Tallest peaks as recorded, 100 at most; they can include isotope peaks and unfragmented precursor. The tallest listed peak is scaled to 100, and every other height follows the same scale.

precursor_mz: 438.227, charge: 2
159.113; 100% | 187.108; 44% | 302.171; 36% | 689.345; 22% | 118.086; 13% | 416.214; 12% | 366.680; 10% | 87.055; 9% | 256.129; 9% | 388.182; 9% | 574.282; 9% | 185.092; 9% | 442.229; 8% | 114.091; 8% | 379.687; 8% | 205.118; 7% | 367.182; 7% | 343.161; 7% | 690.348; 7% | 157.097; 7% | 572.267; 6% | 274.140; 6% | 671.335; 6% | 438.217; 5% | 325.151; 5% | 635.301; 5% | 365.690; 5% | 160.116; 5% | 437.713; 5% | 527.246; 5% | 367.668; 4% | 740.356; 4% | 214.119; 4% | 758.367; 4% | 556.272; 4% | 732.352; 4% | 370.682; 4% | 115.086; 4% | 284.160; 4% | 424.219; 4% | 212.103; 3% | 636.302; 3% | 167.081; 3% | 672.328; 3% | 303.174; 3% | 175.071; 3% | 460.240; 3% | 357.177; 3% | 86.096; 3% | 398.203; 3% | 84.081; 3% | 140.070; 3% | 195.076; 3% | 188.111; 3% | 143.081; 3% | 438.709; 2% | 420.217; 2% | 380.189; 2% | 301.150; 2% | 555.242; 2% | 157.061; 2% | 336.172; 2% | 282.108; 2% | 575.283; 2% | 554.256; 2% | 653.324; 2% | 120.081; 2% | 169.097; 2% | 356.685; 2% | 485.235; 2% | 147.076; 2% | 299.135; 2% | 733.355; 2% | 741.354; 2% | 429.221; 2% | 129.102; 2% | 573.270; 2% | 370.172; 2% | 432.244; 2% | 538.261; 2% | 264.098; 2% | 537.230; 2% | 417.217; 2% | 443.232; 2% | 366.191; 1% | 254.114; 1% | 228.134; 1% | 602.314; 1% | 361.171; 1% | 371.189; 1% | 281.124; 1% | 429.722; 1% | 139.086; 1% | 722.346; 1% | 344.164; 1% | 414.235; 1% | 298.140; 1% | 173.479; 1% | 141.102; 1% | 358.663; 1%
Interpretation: SVSSVNPSV
Confidence: 99%
PTMs: none; Chemical formula: C36H62N10O15; Monoisotopic mass: 874.4396 Da; Bonds covered: 7 of 8; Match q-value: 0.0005; Precursor neutral mass: 874.439 Da
What each peak is: 118.086 is y1; 205.118 is y2; 302.171 is y3; 416.214 is y4; 602.314 is y6; 689.345 is y7; 187.108 is b2; 274.140 is b3; 361.171 is b4; 460.240 is b5; 574.282 is b6; 671.335 is b7; 758.367 is b8; 284.160 is y3-H2O; 398.203 is y4-H2O; 169.097 is b2-H2O; 256.129 is b3-H2O; 343.161 is b4-H2O; 442.229 is b5-H2O; 556.272 is b6-H2O; 653.324 is b7-H2O; 740.356 is b8-H2O; 159.113 is a2; 432.244 is a5; 429.221 is prec-H2O^2; 147.076 is int SS-CO; 157.061 is int SS-H2O; 157.097 is int PS-CO; 167.081 is int PS-H2O; 175.071 is int SS; 185.092 is int PS; 212.103 is int NP; 214.119 is int VN; 281.124 is int NPS-H2O; 299.135 is int NPS; 301.150 is int SVN; 388.182 is int SSVN; 87.055 is N immonium; 160.116 is a2+i; 188.111 is b2+i; 303.174 is y3+i; 344.164 is b4-H2O+i; 417.217 is y4+i; 429.722 is prec-H2O^2+i; 443.232 is b5-H2O+i; 575.283 is b6+i; 690.348 is y7+i; 741.354 is b8-H2O+i

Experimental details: The material is from Homo sapiens. Recorded for this sample: run type: fraction series; strain: SK-N-MC expressing HLA-A*02:01; material: cells; health: Ewing sarcoma; treatment: interferon gamma; dose: 100 IU/mL; time: 24 h; extract: HLA class I peptides (bb7.2 immunoprecipitation); fraction: 10. The analysis was done without digesting the sample with a protease. Acquired on Orbitrap Fusion with HCD.